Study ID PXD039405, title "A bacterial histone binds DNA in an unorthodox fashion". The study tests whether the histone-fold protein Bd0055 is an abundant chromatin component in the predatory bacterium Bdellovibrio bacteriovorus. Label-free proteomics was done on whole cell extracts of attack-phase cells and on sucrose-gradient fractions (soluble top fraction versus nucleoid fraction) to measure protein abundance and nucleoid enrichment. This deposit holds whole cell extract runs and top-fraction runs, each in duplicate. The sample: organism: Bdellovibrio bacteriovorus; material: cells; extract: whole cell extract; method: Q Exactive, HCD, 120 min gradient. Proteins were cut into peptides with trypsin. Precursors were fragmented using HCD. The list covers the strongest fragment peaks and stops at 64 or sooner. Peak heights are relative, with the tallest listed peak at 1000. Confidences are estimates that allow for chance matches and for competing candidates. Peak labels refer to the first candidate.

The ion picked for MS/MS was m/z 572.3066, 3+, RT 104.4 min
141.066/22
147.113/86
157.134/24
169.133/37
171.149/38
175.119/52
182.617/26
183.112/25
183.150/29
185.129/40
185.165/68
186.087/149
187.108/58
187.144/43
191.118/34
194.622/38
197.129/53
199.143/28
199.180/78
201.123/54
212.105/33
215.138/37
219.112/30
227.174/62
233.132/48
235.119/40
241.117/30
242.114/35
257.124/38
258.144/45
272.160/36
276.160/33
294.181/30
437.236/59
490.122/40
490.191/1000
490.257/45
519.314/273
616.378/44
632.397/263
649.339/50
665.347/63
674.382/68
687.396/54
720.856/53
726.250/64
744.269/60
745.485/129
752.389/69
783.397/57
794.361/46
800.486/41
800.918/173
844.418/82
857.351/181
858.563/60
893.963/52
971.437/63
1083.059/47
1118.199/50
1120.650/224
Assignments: 147.113: y1; 272.160: internal LGT; 519.314: y5; 632.397: y6; 726.250: b7-H2O; 744.269: b7; 745.485: y7; 857.351: b8; 858.563: y8
Shortlist:
#1 EM(+15.99)HGGDTIIILGTTLK [fairly confident, 90%]
Molecular formula: C74H127N19O25S; Calculated mass: 1713.8971 Da; Mass error: +0.5 ppm; Share of listed intensity explained: 24%; Cleavages seen: 6 of 15; Protein: histidine kinase (ragB, Q6MHZ1); Precursor neutral mass: 1713.898 Da; Stretches of unproven order: E1-T7, G12-L15